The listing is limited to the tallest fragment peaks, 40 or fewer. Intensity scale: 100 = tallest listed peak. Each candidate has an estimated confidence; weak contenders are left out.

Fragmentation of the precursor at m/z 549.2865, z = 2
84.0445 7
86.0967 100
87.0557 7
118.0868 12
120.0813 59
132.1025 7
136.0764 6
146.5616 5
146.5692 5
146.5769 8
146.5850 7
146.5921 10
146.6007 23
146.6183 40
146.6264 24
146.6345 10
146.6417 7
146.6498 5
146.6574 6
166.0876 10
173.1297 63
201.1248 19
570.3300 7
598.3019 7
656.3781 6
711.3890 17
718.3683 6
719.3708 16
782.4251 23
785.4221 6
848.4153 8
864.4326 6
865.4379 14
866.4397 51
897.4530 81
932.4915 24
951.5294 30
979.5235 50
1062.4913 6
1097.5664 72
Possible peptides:
  SLDALREFF | 99%
Modifications: none; Chemical formula: C51H76N12O15; Calculated monoisotopic mass: 1096.5553 Da; Precursor error: +2.9 ppm; Matched intensity: 57%; Bond coverage: 7 of 8; From protein: DNA-dependent protein kinase catalytic subunit (PRKDC, P78527); Position in protein: 1832-1840; Taxon: Homo sapiens; Residues the ladder does not order: S1-L2
Annotation: 166.0876 (y1+) | 598.3019 (y4+) | 711.3890 (y5+) | 782.4251 (y6+) | 897.4530 (y7+) | 201.1248 (b2+) | 656.3781 (b6+) | 785.4221 (b7+) | 932.4915 (b8+) | 173.1297 (a2+) | 1097.5664 (parent+) | 84.0445 (imm E-H2O) | 86.0967 (imm L/I) | 120.0813 (imm F)

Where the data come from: Organism of origin: Homo sapiens. Experimental condition: run type: fraction series; strain: SK-N-MC expressing HLA-A*02:01; material: cells; health: Ewing sarcoma; treatment: untreated; extract: HLA class I peptides (bb7.2 immunoprecipitation); fraction: 10. No enzymatic digestion preceded the measurement of these peptides. The mass spectrometer used for acquisition was Orbitrap Fusion.